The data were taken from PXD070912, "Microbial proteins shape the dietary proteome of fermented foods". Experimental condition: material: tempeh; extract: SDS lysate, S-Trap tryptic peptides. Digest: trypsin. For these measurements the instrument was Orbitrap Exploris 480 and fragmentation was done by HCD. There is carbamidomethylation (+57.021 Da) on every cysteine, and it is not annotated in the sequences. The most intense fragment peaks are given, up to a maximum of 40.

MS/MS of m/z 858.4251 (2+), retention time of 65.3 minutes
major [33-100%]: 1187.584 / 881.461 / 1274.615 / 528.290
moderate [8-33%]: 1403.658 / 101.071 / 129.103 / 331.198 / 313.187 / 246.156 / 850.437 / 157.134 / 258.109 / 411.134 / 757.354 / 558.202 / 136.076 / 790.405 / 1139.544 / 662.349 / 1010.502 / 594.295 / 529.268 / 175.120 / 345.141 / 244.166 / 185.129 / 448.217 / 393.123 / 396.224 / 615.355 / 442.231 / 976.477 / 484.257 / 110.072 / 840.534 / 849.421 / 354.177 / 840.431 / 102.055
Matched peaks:
175.120 y1+
246.156 y2+
448.217 y4+
662.349 y6+
790.405 y7+
1187.584 y10+
594.295 y10++
1274.615 y11+
1403.658 y12+
185.129 b2+
313.187 b3+
442.231 b4+
529.268 b5+
757.354 y13-H2O++
157.134 a2+
849.421 prec-H2O++
258.109 int QE
345.141 int QES
101.071 Imm-Q
102.055 Imm-E
Peptide call: AIQESPNWQTLSDAR (confidence 99%)
Mods: none; Formula: C73H114N22O26; Monoisotopic mass: 1714.8275 Da; Error: +4.8 ppm; Matched intensity: 55%; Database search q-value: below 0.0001; Measured neutral mass: 1714.836 Da; Order not fixed by the main ion series: A1-I2, P6-W8, T10-L11, S12-D13